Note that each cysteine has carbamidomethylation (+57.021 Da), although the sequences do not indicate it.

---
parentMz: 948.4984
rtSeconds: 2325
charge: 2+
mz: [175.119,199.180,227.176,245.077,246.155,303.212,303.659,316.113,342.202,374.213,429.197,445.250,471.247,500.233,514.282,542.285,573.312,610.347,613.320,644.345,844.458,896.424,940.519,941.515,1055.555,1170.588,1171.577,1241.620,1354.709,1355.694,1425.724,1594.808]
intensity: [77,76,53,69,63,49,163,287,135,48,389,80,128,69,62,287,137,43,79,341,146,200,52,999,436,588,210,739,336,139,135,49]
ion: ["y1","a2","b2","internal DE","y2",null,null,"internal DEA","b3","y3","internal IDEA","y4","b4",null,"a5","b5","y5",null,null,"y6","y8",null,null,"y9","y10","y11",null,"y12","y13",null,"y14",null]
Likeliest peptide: LIDEALADNPSIAQAQAR (confident)
Calculated monoisotopic mass: 1894.9749 Da
Error: +3.9 ppm
Intensity explained: 84%
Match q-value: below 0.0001

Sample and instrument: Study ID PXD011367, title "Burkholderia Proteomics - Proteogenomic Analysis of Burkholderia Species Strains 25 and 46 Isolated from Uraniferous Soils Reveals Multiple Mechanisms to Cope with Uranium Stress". The sample material stems from Burkholderia sp. H5.7(2011). Conditions of this sample: strain: SRS-46; genome: SAMN08567954; material: cells; treatment: uranyl nitrate; dose: 1000 µM uranium; time: 1 day; medium: 4 M medium with 0.04% yeast extract. Proteins were cut into peptides with trypsin. Measurements were performed with Q Exactive as the instrument.